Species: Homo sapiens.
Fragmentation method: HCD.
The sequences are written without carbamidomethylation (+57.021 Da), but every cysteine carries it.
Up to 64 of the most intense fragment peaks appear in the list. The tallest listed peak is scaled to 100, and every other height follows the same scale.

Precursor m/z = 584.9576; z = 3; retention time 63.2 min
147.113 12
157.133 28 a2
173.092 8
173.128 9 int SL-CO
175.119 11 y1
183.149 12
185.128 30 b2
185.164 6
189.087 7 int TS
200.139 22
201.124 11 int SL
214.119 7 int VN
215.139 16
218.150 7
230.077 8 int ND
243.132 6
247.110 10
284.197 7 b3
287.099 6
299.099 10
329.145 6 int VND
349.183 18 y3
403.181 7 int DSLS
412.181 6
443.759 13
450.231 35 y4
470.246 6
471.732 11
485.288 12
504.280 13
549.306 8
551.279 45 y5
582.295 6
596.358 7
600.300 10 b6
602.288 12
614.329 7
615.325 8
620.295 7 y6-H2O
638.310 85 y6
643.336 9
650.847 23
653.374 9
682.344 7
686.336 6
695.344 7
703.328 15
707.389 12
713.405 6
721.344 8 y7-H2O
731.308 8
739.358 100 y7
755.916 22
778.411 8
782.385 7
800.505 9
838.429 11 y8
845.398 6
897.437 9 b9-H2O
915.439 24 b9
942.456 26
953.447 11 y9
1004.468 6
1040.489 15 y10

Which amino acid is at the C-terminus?
R = arginine.

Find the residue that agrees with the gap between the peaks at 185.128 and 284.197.
Observed 99.069, residue mass 99.068, matched to valine (V).

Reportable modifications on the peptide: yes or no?
No, nothing to report.

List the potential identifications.
ALVNDSLSDVTSTTSSR
ID confidence: confident

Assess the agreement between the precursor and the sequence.
The error is -1.6 ppm, given a calculated m/z of 584.9585.

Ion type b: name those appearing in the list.
b2, b3, b6 and b9.